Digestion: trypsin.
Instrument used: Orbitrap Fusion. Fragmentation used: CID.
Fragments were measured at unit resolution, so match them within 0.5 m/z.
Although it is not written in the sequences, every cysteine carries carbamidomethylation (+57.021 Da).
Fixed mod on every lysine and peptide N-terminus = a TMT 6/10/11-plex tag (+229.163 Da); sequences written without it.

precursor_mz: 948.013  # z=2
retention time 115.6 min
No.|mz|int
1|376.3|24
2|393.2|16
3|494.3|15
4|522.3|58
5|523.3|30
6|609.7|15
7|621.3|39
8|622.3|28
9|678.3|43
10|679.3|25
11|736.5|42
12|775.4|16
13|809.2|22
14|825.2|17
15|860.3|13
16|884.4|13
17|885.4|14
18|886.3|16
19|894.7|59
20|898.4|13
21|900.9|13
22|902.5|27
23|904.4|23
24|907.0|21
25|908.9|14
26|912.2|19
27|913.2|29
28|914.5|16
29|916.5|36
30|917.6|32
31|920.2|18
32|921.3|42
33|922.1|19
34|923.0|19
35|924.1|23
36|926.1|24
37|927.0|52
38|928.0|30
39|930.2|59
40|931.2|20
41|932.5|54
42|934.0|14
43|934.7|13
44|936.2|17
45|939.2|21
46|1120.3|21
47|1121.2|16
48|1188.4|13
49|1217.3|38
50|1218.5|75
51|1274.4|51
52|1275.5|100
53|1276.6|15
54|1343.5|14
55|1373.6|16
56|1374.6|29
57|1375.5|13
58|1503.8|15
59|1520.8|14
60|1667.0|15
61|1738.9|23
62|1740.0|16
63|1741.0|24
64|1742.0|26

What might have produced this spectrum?
YEVGPPTLCCLK
Certainty: very high

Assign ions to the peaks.
| m/z | ion |
|---|---|
| 522.3 | b2 |
| 1274.4 | y9 |
| 678.3 | b4 |
| 621.3 | b3 |
| 1217.3 | y8 |
| 679.3 | b4 isotope |
| 376.3 | y1 |
| 904.4 | y5-H2O |
| 809.2 | y4 |
| 939.2 | precursor-H2O++ |
| 1373.6 | y10 |
| 393.2 | b1 |
| 775.4 | b5 |
| 494.3 | a2 |

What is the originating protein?
Bromodomain and WD repeat-containing protein 1 (BRWD1, Q9NSI6), residues 1012 to 1023 (other genes whose proteins hold it: 1).

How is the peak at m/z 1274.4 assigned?
Identity of m/z 1274.4: y9 - the last 9 residues (GPPTLCCLK), charge 1+.

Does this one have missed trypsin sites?
Missed sites: 0.

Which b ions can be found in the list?
b1, b2, b3, b4 and b5.